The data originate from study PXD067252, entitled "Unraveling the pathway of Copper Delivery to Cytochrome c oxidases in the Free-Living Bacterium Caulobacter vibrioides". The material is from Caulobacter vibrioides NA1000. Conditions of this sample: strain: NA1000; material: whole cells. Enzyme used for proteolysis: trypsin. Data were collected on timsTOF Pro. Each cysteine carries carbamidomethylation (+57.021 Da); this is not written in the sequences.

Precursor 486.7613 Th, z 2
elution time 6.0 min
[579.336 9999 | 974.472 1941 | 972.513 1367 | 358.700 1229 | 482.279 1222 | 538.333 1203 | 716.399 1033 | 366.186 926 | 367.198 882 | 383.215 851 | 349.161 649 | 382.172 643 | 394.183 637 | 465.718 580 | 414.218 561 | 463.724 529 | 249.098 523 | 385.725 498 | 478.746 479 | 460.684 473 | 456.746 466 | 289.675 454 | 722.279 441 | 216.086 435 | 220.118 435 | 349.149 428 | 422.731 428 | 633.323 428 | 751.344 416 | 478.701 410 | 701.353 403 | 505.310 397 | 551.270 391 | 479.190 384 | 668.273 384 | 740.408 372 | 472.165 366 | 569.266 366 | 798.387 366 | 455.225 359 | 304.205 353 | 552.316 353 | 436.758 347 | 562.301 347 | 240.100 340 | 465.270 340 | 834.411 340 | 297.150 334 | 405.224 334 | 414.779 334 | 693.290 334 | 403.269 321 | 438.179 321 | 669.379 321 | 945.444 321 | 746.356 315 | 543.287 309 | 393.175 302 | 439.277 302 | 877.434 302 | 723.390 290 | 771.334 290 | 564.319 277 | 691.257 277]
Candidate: GAQHPVHAR
How sure: secure, 99%
Calculated monoisotopic mass: 971.5049 Da | Precursor error: +3.2 ppm | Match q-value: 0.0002 | From protein: Protease II PtrB (ptrB, A0A0H3C724) | Residues: 139-147 | Species: Caulobacter vibrioides | Neutral mass: 971.508 Da | Order not shown by the fragments: G1-A2, H7-R9
Peak labels:
[579.336 9999 y5 | 974.472 1941 unknown | 972.513 1367 precursor | 358.700 1229 y6^2+ | 482.279 1222 y4 | 538.333 1203 unknown | 716.399 1033 y6 | 366.186 926 y3-17 | 367.198 882 unknown | 383.215 851 y3 | 349.161 649 unknown | 382.172 643 unknown | 394.183 637 b4 | 465.718 580 unknown | 414.218 561 y7-17^2+ | 463.724 529 unknown | 249.098 523 unknown | 385.725 498 unknown | 478.746 479 unknown | 460.684 473 unknown | 456.746 466 unknown | 289.675 454 unknown | 722.279 441 unknown | 216.086 435 unknown | 220.118 435 unknown | 349.149 428 unknown | 422.731 428 y7^2+ | 633.323 428 unknown | 751.344 416 unknown | 478.701 410 unknown | 701.353 403 unknown | 505.310 397 unknown | 551.270 391 unknown | 479.190 384 unknown | 668.273 384 unknown | 740.408 372 unknown | 472.165 366 unknown | 569.266 366 unknown | 798.387 366 unknown | 455.225 359 unknown | 304.205 353 unknown | 552.316 353 unknown | 436.758 347 unknown | 562.301 347 y5-17 | 240.100 340 b3-17 | 465.270 340 unknown | 834.411 340 unknown | 297.150 334 unknown | 405.224 334 int PVHA | 414.779 334 unknown | 693.290 334 unknown | 403.269 321 unknown | 438.179 321 unknown | 669.379 321 unknown | 945.444 321 unknown | 746.356 315 unknown | 543.287 309 unknown | 393.175 302 unknown | 439.277 302 unknown | 877.434 302 unknown | 723.390 290 unknown | 771.334 290 unknown | 564.319 277 unknown | 691.257 277 unknown]